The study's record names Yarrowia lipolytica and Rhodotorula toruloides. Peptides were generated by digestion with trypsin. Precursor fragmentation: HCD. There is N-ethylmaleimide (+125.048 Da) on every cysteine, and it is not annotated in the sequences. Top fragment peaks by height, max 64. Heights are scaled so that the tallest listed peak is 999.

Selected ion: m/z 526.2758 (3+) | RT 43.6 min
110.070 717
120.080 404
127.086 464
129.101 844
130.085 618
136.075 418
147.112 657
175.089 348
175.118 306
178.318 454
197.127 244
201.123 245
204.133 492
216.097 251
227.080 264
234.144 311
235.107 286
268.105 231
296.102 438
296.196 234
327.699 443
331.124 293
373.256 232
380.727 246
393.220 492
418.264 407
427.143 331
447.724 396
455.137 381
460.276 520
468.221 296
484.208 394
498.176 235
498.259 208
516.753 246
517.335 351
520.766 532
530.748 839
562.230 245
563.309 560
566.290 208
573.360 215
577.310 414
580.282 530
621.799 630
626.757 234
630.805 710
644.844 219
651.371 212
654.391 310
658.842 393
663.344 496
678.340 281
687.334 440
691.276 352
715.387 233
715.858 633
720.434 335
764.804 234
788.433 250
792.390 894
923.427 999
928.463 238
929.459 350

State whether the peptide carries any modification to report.
Modifications to report: none.

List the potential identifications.
1. RITYEEMHVTIGK (99%)

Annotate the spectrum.
mz,ion
110.070,imm H
127.086,b2-NH3²⁺
129.101,y1-H2O
130.085,y1-NH3
136.075,imm Y
147.112,y1
201.123,y4-NH3²⁺
204.133,y2
327.699,y6²⁺
393.220,y7²⁺
418.264,y4
517.335,y5
530.748,b8²⁺
580.282,b9²⁺
621.799,b10-H2O²⁺
630.805,b10²⁺
654.391,y6
663.344,b5
678.340,b11-H2O²⁺
715.858,b12²⁺
792.390,b6
923.427,b7

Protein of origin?
Xanthine phosphoribosyltransferase (Rt10032_c01g0081, A0A511K9B5, Rhodotorula toruloides), residues 16 to 28 (not unique: other genes encoding it, 3).

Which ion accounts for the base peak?
The peak at m/z 923.427 is the ion b7, which here means the first 7 residues (RITYEEM), charge 1+.

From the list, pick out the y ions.
y1, y2, y4, y5, y6 and y7.